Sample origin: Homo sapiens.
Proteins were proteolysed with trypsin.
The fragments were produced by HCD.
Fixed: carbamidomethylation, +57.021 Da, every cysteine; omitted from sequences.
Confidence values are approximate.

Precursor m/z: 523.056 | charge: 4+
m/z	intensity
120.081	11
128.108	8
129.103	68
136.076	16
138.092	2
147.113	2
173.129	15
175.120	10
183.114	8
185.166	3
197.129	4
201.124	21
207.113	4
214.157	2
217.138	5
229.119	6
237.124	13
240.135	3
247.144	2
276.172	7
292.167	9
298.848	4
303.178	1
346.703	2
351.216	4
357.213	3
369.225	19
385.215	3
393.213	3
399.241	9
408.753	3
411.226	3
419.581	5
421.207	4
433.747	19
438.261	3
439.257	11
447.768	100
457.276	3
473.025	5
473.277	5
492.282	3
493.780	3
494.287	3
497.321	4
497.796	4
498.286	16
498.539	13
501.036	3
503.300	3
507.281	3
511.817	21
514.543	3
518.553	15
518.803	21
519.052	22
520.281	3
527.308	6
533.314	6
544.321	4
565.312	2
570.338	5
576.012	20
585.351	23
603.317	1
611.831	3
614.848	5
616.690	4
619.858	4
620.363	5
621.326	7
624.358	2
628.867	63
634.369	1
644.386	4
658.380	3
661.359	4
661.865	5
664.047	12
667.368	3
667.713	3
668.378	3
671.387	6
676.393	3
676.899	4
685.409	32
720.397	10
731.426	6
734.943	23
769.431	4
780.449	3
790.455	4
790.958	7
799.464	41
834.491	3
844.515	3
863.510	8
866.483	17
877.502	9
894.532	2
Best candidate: VTYKEVLSFKPPRQLGAR (prob. 0.99)
Intensity explained: 70%; Bonds covered: 14 of 17; Protein match: Mitogen-activated protein kinase 12 (MAPK12, P53778); Residues: 343-360; Taxon: Homo sapiens; Observed mass: 2088.195 Da; Order taken from the database: P12-R13, Q14-L15, G16-A17
Peak identities: y1+ 175.120, y3+ 303.178, y5+ 544.321, y7++ 399.241, y8+ 894.532, y8++ 447.768, y8+++ 298.848, y9++ 511.817, y10++ 585.351, y11++ 628.867, y11+++ 419.581, y12++ 685.409, y12+++ 457.276, y13++ 734.943, y14++ 799.464, y14+++ 533.314, y15++ 863.510, y15+++ 576.012, y16++++ 473.025, y17+++ 664.047, y17++++ 498.286, b2+ 201.124, b4+ 492.282, b5+ 621.326, b6+ 720.397, y7-NH3+ 780.449, y8-NH3+ 877.502, y8-NH3++ 439.257, y9-NH3++ 503.300, y11-H2O++ 619.858, y12-NH3++ 676.899, y14-H2O++ 790.455, y14-NH3++ 790.958, b2-H2O+ 183.114, b5-H2O+ 603.317, a2+ 173.129, p-H2O++++ 518.553, p-NH3++++ 518.803, EV internal 229.119, FK internal 276.172, YK internal 292.167, PPR internal 351.216, KEV internal 357.213, TYK internal 393.213, YKE internal 421.207, YKEV internal 520.281, Imm-F 120.081, Imm-Y 136.076, y16++++ M+1 473.277, y17++++ M+1 498.539, p-NH3++++ M+1 519.052, y11-H2O++ M+1 620.363